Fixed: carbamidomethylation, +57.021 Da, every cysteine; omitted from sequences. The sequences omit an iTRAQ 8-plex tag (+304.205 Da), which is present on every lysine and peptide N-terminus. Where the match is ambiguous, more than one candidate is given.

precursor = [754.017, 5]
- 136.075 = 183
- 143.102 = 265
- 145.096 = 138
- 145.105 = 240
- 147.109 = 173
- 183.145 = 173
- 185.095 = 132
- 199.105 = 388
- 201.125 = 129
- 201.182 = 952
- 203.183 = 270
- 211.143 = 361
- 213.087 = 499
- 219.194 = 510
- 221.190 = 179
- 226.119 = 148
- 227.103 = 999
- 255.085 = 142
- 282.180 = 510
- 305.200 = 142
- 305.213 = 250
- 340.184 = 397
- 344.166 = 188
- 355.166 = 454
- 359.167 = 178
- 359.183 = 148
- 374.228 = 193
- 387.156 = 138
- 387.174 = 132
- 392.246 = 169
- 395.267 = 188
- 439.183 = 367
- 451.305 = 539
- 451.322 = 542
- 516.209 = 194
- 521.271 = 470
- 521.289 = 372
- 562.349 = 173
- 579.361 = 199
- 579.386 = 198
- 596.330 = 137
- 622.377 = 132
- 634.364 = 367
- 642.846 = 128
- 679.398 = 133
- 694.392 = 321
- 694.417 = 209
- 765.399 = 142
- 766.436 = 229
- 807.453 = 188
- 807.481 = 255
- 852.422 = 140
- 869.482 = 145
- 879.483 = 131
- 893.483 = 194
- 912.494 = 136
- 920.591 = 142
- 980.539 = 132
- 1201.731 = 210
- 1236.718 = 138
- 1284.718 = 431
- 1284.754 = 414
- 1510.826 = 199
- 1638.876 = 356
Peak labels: 282.180 int PLA | 305.213 intact tag | 340.184 int PEL | 392.246 b1 | 451.322 y1 | 521.289 b2 | 562.349 y2-NH3 | 579.386 y2 | 634.364 b3 | 694.392 y3 | 765.399 b4 | 807.481 y4 | 852.422 b5 | 893.483 b10^2 | 1201.731 y8 | 1284.754 b6 | 1510.826 b8 | 1638.876 b9
Call: SEIMSKPEQFVEPDPELPLALLDQK [0.99]
Modified residues: only the fixed ones
Explained intensity: 31%
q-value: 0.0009
Protein: 5'-nucleotidase domain-containing protein (Ahy_A01g000554, A0A445EKR7)
Residues: 320-344
Order not shown by the fragments: P7-E8, V11-L17, P18-L21

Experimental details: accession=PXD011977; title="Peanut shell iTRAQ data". The sample analysed here came from Arachis hypogaea. Proteins were proteolysed with trypsin. The spectra were recorded on TripleTOF 5600.